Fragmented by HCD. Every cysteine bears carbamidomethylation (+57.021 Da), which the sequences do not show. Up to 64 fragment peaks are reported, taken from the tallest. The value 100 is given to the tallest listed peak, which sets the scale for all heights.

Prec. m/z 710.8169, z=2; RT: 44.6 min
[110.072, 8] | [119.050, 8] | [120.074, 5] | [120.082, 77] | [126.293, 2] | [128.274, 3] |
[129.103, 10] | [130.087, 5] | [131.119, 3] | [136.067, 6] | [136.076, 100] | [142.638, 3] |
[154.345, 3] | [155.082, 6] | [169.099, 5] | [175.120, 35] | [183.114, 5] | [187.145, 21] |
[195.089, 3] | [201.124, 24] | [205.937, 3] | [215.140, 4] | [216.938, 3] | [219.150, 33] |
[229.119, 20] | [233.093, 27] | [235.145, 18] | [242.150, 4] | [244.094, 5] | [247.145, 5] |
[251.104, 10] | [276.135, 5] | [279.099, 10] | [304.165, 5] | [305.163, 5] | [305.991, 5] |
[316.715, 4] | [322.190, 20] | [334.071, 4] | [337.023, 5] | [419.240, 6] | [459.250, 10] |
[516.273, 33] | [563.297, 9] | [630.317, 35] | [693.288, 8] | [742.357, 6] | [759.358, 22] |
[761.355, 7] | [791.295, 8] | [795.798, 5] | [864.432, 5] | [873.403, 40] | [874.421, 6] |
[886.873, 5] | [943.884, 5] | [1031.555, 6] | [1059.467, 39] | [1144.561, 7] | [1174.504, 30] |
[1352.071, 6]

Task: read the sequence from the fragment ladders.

For precursor m/z 710.8169 and charge 2+: neutral mass 1419.619 Da.

Beginning at water plus a proton (19.018), read the y ions from the C-terminus:
y1 175.120: +156.102 = R
y2 322.190: +147.070 = F
y3 459.250: +137.060 = H
y4 516.273: +57.023 = G
y5 630.317: +114.044 = N
y6 759.358: +129.041 = E
y7 873.403: +114.045 = N
y? 1059.467: +186.064 = possibly W, or A + D, or E + G (order not shown)
y? 1174.504: +115.037 = D
Subtracting the last y ion from MH+: 246.12 = possibly F + V, or M(+15.99) + V (order not shown)

Combined: <246.12>D<186.064>NENGHFR. These steps give only the mass of each gap.

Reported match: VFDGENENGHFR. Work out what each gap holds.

246.12 = VF (calculated 246.137)
186.064 = GE (calculated 186.064)
Its calculated mass is 1419.617 Da, and the precursor gives 1419.619.

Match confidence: high
Assignments: y1 at 175.120, y2 at 322.190, y3 at 459.250, y4 at 516.273, y5 at 630.317, y6 at 759.358, y7 at 873.403, y9 at 1059.467, y10 at 1174.504, b2 at 247.145, y2-NH3 at 305.163, a2 at 219.150, int(GH) at 195.089, int(EN) at 244.094, Imm-H at 110.072, Imm-F at 120.082